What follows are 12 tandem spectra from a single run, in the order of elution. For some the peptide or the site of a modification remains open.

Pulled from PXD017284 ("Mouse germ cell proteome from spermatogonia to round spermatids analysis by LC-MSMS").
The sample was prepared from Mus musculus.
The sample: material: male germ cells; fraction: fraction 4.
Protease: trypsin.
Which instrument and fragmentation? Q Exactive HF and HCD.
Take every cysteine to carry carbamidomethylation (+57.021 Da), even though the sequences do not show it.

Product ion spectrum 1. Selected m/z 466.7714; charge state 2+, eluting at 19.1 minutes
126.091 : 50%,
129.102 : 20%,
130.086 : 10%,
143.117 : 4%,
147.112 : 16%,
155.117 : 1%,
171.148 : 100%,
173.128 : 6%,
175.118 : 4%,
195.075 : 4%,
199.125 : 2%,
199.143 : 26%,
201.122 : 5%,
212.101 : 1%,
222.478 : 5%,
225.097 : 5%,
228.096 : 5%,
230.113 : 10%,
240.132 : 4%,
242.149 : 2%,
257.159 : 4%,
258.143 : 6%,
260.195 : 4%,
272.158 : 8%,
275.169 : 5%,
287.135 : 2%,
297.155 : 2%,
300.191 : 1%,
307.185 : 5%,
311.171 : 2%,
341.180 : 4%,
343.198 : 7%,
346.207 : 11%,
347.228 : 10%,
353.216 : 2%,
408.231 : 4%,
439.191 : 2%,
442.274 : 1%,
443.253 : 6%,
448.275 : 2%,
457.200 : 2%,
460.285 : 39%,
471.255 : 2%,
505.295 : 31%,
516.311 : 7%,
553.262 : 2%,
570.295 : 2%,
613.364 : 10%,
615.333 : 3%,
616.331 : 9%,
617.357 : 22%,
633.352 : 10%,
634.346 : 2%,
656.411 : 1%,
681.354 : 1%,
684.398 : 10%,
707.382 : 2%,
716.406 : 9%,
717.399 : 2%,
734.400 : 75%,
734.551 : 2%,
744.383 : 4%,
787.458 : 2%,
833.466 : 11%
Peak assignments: 147.112 y1 +K, 260.195 y2 +L, 347.228 y3 +S, 448.275 y4 +T, 505.295 y5 +G, 633.352 y6 +Q, 734.400 y7 +T, 833.466 y8 +V, 199.143 b2 +VV, 300.191 b3 +T, 129.102 y1-H2O, 130.086 y1-NH3, 616.331 y6-NH3, 408.231 y8-H2O^2+, 171.148 a2, 173.128 int(VT-CO), 201.122 int(VT), 212.101 int(TQ-H2O), 230.113 int(TQ), 287.135 int(TQG)
Best match: VVTQGTSLK
Conf.: 99%

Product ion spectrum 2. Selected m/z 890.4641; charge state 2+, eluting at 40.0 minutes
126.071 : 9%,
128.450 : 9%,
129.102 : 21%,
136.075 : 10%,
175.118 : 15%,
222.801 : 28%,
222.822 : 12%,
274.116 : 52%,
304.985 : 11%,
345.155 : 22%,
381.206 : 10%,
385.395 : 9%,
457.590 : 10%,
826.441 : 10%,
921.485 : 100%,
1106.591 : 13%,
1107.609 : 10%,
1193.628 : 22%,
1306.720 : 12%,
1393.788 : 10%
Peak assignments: 175.118 y1 +R, 921.485 y9, 1106.591 y11 +GK, 1193.628 y12 +S, 1306.720 y13 +L, 274.116 b2 +SW, 345.155 b3 +A
Best match: SWAQLSGKPVGHEGGLR isolated at M+1
Conf.: 90%

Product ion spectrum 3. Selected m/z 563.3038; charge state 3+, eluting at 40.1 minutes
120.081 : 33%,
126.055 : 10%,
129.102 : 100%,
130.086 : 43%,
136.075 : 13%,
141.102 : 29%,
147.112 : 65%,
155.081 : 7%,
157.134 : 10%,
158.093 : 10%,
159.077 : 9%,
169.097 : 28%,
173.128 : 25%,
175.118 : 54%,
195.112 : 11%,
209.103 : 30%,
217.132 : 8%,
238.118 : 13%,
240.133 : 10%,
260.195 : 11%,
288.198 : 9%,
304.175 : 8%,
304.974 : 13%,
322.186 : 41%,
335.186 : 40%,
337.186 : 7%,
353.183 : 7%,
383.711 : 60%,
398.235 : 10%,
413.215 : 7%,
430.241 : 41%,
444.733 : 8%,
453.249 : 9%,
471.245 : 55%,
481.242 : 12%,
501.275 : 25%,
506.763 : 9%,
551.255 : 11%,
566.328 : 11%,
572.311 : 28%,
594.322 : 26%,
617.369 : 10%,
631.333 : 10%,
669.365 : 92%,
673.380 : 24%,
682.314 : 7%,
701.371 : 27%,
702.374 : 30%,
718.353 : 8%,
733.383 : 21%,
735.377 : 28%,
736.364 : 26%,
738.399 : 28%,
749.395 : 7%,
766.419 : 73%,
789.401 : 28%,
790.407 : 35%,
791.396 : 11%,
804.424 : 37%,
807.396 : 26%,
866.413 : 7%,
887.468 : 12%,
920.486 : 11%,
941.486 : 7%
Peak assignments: 175.118 y1 +R, 430.241 y4 +PTG, 501.275 y5 +A, 572.311 y6 +A, 669.365 y7 +P, 335.186 y7^2+, 766.419 y8 +P, 383.711 y8^2+, 169.097 b2 +AP, 736.364 b9, 807.396 b10 +A, 920.486 b11 +L, 158.093 y1-NH3, 413.215 y4-NH3, 749.395 y8-NH3, 238.118 b3-H2O, 718.353 b9-H2O, 141.102 a2, 240.133 int(PAA), 337.186 int(PPAA), 353.183 int(PSAP), 481.242 int(PPGTGA)
Best match: APSAPPGTGALPPAAPTGR isolated at M+2
Conf.: 99%

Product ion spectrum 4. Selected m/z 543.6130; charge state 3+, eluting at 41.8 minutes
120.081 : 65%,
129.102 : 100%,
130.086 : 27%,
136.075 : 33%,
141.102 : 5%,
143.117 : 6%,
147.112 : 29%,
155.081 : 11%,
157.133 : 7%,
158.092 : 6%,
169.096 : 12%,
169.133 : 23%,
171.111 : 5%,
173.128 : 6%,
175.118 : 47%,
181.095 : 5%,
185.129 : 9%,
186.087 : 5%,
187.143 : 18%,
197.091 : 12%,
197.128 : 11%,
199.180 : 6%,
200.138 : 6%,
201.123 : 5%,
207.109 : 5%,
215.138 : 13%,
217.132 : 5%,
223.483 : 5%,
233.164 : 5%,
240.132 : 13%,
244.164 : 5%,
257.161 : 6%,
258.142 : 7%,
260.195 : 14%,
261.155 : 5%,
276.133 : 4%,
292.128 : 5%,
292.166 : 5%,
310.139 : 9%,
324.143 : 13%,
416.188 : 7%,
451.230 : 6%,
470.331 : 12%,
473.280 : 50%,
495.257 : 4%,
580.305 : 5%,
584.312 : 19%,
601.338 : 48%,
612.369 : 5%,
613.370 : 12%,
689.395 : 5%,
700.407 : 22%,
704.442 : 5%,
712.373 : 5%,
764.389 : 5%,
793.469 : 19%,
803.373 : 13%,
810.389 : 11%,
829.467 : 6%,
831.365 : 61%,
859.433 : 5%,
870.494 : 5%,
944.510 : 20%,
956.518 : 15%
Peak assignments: 175.118 y1 +R, 473.280 y4 +GLQ, 601.338 y5 +Q, 700.407 y6 +V, 495.257 y14^3+, 416.188 b4, 831.365 b9, 158.092 y1-NH3, 584.312 y5-NH3, 803.373 a9, 120.081 imm(F)
Best match: SGDRPFGGGPVQGLQR isolated at M+1
Conf.: 90%

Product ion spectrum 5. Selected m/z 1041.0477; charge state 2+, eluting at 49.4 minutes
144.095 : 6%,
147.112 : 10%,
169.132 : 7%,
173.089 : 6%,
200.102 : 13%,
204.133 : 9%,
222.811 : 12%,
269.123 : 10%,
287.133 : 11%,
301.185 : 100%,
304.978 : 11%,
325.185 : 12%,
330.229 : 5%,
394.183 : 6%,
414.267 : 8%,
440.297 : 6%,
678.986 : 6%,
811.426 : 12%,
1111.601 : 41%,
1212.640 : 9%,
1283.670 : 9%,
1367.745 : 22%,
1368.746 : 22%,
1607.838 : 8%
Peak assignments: 147.112 y1 +K, 204.133 y2 +G, 301.185 y3 +P, 414.267 y4 +L, 1111.601 y12, 1212.640 y13 +T, 1283.670 y14 +A, 1607.838 y17 +PVQ, 200.102 b2 +AQ, 287.133 b3 +S, 269.123 b3-H2O, 173.089 int(AT), 325.185 int(PVQ)
Best match: AQSVSPVQATPSGGSAQLLPGK isolated at M+1
Conf.: 90%

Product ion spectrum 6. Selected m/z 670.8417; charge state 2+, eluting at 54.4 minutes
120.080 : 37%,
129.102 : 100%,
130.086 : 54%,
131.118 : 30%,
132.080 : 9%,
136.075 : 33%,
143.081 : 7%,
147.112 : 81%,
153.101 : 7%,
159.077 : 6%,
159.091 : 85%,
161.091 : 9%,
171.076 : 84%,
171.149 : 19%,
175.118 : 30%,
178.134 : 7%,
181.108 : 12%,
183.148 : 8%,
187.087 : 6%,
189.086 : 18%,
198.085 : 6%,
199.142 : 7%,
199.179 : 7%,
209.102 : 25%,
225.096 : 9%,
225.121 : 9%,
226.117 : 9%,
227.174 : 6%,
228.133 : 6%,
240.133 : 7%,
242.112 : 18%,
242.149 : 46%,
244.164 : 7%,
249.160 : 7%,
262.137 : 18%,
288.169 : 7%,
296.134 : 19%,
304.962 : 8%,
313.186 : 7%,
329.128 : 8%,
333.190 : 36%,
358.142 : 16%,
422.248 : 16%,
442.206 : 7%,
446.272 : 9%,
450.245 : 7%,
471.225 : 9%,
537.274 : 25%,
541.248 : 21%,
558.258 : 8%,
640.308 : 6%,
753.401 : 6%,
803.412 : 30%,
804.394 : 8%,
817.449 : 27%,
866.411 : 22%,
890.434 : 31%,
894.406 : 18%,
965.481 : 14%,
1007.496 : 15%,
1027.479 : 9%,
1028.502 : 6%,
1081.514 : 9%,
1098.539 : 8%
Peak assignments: 147.112 y1 +K, 333.190 y2 +W, 446.272 y3 +L, 803.412 y6 +PME, 890.434 y7 +S, 1098.539 y9 +AH, 242.149 b2 +LQ, 313.186 b3 +A, 450.245 b4 +H, 537.274 b5 +S, 894.406 b8 +PME, 1007.496 b9 +L, 129.102 y1-H2O, 130.086 y1-NH3, 1081.514 y9-NH3, 225.121 b2-NH3, 422.248 a4, 866.411 a8, 296.134 int(AHS), 358.142 int(PME), 471.225 int(PMEL), 159.091 imm(W)
Best match: LQAHSPMELWK isolated at M+1
Conf.: 99%

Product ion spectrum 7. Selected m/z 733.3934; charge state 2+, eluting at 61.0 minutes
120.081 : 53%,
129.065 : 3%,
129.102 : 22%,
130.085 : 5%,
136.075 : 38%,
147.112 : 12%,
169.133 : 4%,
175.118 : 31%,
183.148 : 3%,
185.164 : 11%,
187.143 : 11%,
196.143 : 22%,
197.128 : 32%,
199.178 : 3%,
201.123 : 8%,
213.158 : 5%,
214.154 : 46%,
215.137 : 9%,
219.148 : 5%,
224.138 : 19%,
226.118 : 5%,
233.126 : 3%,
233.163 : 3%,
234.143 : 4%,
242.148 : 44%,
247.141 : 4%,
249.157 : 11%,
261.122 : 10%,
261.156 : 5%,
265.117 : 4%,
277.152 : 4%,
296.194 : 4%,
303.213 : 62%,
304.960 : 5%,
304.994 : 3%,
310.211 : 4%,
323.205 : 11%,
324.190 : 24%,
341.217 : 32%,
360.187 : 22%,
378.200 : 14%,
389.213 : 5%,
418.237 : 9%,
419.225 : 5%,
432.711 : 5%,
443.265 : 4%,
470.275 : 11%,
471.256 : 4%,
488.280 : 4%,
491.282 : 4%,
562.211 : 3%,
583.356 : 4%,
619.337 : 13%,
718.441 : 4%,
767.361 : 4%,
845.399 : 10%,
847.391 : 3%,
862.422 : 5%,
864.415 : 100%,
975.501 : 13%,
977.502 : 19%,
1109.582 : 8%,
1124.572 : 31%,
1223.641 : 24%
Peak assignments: 147.112 y1 +K, 419.225 y5, 619.337 y7 +SL, 862.422 y9 +QN(deam), 975.501 y10 +L, 215.137 b2 +LT, 378.200 b3 +Y, 491.282 b4 +L, 129.102 y1-H2O, 130.085 y1-NH3, 201.123 y2-NH3, 845.399 y9-NH3, 197.128 b2-H2O, 360.187 b3-H2O, 187.143 a2, 136.075 imm(Y)
Best match: LTYLLQN(deam)SLGGSAK
Conf.: 98%

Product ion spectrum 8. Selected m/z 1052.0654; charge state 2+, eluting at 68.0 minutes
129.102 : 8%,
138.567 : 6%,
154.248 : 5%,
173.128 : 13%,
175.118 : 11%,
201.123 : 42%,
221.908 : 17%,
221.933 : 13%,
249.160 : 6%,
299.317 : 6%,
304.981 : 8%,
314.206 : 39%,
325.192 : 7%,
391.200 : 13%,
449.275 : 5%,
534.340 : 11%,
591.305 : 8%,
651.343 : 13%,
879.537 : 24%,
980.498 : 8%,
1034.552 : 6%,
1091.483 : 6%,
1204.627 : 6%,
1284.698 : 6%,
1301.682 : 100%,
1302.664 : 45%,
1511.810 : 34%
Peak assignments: 175.118 y1 +R, 534.340 y4 +VFL, 1204.627 y10, 1301.682 y11 +P, 651.343 y11^2+, 1511.810 y13 +PL, 201.123 b2 +TV, 314.206 b3 +L, 173.128 a2
Best match: TVLYNPLPPKNESDVFLR isolated at M+1
Conf.: 90%

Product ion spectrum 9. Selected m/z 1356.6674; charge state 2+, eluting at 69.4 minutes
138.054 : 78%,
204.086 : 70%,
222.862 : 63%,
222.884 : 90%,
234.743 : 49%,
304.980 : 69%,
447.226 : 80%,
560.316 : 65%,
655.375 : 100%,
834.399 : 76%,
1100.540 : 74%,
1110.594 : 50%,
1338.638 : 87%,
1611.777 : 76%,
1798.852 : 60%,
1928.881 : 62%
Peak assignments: 447.226 y4, 560.316 y5 +L, 1611.777 y15, 1928.881 y18 +MAD, 655.375 b6, 1100.540 b10
Best match: KENALVQMADASQAQLAMNHLSGQR isolated at M+1
Conf.: 60%

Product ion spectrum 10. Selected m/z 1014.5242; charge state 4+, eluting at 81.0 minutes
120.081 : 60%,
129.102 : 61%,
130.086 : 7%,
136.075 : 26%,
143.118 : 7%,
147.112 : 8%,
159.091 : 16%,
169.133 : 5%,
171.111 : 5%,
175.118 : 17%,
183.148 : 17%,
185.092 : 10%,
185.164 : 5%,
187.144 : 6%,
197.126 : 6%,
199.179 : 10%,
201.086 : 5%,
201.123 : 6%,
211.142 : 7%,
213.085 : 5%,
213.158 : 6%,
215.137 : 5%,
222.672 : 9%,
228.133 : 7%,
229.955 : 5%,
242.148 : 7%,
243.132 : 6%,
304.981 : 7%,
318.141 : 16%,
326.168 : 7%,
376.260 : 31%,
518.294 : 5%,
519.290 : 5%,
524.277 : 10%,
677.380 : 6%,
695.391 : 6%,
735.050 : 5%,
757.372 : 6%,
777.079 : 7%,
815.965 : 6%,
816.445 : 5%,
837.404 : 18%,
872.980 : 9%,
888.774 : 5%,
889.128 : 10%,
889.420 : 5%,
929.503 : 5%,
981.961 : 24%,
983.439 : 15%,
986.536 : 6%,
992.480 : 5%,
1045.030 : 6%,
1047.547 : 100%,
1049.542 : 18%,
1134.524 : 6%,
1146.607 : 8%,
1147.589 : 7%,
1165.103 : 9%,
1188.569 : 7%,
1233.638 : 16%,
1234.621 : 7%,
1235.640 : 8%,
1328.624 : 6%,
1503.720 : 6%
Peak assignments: 147.112 y1 +K, 677.380 y6, 837.404 y7 +C, 1047.547 y9 +PL, 524.277 y9^2+, 1146.607 y10 +V, 1233.638 y11 +S, 815.965 b15^2+, 872.980 b16^2+ +N, 986.536 b18^2+ +LN, 1165.103 b21^2+ +DNQ, 777.079 b21^3+, 129.102 y1-H2O, 130.086 y1-NH3, 197.126 b4-NH3^2+, 120.081 imm(F)
Best match: KLPATIGDLTHLQELNLNDNQLETFSVPLCTSTLQK isolated at M+3
Conf.: 70%
Alternatives: KLPATIGDLTHLQELNLNDN(deam)QLETFSVPLCTSTLQK isolated at M+2, 10%
The extra dalton could be deamidation or an isotope peak.

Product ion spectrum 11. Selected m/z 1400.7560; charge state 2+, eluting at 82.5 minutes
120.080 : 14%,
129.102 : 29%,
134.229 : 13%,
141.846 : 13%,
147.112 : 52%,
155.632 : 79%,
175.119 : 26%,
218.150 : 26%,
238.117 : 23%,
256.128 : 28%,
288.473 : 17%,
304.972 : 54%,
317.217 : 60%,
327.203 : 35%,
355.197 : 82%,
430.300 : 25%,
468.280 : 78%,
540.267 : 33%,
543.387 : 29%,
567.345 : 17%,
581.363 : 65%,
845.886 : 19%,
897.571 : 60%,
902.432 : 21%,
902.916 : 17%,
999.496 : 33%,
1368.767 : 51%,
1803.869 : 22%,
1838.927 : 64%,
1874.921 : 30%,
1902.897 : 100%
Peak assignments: 147.112 y1 +K, 218.150 y2 +A, 317.217 y3 +V, 430.300 y4 +I, 543.387 y5 +L, 897.571 y9, 845.886 b15^2+, 1803.869 b16 +L, 902.432 b16^2+, 1902.897 b17 +V, 129.102 y1-H2O, 1838.927 b17-CH4SO, 1874.921 a17, 238.117 int(PSA-H2O), 256.128 int(PSA), 355.197 int(VPSA), 468.280 int(PSAVL), 581.363 int(PSAVLI), 120.080 imm(F)
Best match: AFSEADM(ox)ERPLQELGLVPSAVLIVAK isolated at M+1
Conf.: 85%

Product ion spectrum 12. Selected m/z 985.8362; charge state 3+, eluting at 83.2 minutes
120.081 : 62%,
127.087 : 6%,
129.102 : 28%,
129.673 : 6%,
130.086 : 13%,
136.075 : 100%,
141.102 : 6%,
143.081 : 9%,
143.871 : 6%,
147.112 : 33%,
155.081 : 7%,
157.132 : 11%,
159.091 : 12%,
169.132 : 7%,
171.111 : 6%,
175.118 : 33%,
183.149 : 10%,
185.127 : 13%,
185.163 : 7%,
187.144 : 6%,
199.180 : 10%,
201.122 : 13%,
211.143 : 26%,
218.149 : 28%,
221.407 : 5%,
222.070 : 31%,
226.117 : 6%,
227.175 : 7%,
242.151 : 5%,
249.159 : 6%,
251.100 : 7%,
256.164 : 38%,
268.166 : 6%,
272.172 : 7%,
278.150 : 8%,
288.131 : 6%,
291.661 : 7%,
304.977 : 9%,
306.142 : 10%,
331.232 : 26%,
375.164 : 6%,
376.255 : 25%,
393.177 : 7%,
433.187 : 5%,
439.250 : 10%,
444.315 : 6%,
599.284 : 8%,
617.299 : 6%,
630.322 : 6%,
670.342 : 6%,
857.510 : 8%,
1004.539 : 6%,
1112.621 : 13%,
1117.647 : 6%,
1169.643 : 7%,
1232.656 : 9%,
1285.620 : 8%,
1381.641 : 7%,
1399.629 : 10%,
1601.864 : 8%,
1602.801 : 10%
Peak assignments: 147.112 y1 +K, 218.149 y2 +A, 331.232 y3 +I, 444.315 y4 +I, 857.510 y8, 1004.539 y9 +M(ox), 1232.656 y11 +DL, 143.081 b2 +AA, 306.142 b3 +Y, 393.177 b4 +S, 129.102 y1-H2O, 130.086 y1-NH3, 201.122 y2-NH3, 288.131 b3-H2O, 375.164 b4-H2O, 278.150 a3, 157.132 int(AL-CO), 183.149 int(PL-CO), 185.127 int(AL), 199.180 int(LL-CO), 211.143 int(PL), 227.175 int(LL), 251.100 int(YS), 439.250 int(PLLD), 120.081 imm(F), 136.075 imm(Y)
Best match: AAYSFYNIHTETPLLDLM(ox)NDALIIAK isolated at M+2
Conf.: 90%